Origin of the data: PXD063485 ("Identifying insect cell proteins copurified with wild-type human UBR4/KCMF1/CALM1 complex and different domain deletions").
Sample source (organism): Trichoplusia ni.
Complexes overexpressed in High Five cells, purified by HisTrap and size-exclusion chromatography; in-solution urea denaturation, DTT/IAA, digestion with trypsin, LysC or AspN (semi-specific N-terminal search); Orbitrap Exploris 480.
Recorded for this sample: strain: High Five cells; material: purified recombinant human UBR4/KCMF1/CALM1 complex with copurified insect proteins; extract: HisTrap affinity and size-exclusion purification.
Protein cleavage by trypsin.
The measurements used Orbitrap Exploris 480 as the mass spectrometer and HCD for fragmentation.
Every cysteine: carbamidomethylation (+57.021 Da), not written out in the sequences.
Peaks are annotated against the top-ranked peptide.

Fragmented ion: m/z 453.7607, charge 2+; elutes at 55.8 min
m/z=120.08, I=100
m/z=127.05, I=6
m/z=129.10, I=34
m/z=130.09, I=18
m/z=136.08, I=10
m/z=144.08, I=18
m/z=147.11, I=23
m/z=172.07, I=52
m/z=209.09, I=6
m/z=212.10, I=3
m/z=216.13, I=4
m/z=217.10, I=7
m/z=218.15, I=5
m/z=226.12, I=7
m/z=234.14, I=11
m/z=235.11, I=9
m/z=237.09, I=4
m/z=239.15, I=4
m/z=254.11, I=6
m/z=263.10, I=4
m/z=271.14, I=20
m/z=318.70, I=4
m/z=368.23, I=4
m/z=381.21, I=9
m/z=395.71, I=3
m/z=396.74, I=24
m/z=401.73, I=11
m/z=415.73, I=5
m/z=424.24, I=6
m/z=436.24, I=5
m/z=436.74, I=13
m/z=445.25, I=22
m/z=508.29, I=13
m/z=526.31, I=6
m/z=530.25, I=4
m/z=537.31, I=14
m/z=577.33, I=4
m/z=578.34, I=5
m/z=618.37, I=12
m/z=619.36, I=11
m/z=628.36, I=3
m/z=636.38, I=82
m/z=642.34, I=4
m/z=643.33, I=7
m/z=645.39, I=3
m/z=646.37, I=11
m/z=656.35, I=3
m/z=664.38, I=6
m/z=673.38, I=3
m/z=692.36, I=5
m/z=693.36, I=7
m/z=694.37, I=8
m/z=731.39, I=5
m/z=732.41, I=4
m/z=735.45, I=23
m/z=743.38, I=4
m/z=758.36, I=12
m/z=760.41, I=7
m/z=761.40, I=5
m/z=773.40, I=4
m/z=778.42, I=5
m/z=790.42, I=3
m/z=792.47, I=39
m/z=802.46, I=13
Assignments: 147.11 (y1) | 234.14 (y2) | 381.21 (y3) | 537.31 (y4) | 636.38 (y5) | 318.70 (y5²⁺) | 735.45 (y6) | 368.23 (y6²⁺) | 792.47 (y7) | 396.74 (y7²⁺) | 172.07 (b2) | 271.14 (b3) | 526.31 (b5) | 673.38 (b6) | 760.41 (b7) | 129.10 (y1-H2O) | 130.09 (y1-NH3) | 216.13 (y2-H2O) | 618.37 (y5-H2O) | 619.36 (y5-NH3) | 254.11 (b3-NH3) | 656.35 (b6-NH3) | 743.38 (b7-NH3) | 144.08 (a2) | 645.39 (a6) | 732.41 (a7) | 445.25 (precursor-NH3²⁺) | 217.10 (FS-H2O internal) | 235.11 (FS internal) | 120.08 (immonium F)
Proposed sequence: NGVVRFSK - very high, 99%
Modified residues: none
Molecular formula: C40H67N13O11
Matched intensity: 73%
Protein's organism: Trichoplusia ni
Precursor neutral mass: 905.507 Da
Peptide ends: one end was not made by the enzyme